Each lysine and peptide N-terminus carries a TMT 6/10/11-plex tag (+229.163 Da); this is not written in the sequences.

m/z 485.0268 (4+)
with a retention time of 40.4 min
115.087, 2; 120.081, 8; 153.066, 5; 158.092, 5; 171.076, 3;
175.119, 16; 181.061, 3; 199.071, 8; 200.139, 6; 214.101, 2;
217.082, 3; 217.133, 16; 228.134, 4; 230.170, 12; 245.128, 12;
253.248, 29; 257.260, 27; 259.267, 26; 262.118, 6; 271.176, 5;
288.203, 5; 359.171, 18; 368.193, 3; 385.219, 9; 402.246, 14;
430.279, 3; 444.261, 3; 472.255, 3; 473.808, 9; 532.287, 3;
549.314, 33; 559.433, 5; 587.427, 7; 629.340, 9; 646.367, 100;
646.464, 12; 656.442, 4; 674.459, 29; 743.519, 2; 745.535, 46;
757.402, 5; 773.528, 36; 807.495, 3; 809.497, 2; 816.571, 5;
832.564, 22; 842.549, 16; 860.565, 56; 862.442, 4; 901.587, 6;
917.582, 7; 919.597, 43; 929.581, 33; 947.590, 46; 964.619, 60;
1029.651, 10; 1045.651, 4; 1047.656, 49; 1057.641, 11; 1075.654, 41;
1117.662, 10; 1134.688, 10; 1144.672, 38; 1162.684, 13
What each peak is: y1 +R at 175.119; y2 +L at 288.203; y3 +N at 402.246; y4 +F at 549.314; y5 +P at 646.367; y7 +SE at 862.442; b1 +K at 587.427; b2 +S at 674.459; b3 +V at 773.528; b4 +S at 860.565; b5 +S at 947.590; b6 +Q at 1075.654; b7 +S at 1162.684; y1-NH3 at 158.092; y2-NH3 at 271.176; y3-NH3 at 385.219; y4-NH3 at 532.287; y5-NH3 at 629.340; y6-H2O at 757.402; b4-H2O at 842.549; b5-H2O at 929.581; b6-H2O at 1057.641; b7-H2O at 1144.672; a1 at 559.433; a2 at 646.464; a3 at 745.535; a4 at 832.564; a5 at 919.597; a6 at 1047.656; a7 at 1134.688; internal SE-H2O at 199.071; internal NL-CO at 200.139; internal SE at 217.082; internal PF-CO at 217.133; internal NL at 228.134; internal PF at 245.128; internal FN at 262.118; internal PFN at 359.171; internal PFNL at 472.255; Imm-F at 120.081; tag ion at 230.170
Top candidate: KSVSSQSEPFNLR, 0.99
PTMs: only the fixed ones
Chemical formula: C79[13C]8H143N21[15N]2O26
Calculated monoisotopic mass: 1936.0784 Da
Precursor error: -0.1 ppm
Explained intensity: 78%
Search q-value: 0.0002
Protein match: Cupin type-1 domain-containing protein (KIW84_050644, A0A9D4WHZ2)
Residues: 245-257
Organism: Pisum sativum

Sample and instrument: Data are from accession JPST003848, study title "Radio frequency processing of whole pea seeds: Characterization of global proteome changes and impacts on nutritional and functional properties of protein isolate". Sample species: Lathyrus oleraceus subsp. oleraceus. Sample details: material: seed protein isolate. Proteins were subjected to digestion with trypsin. The instrument used was Q Exactive.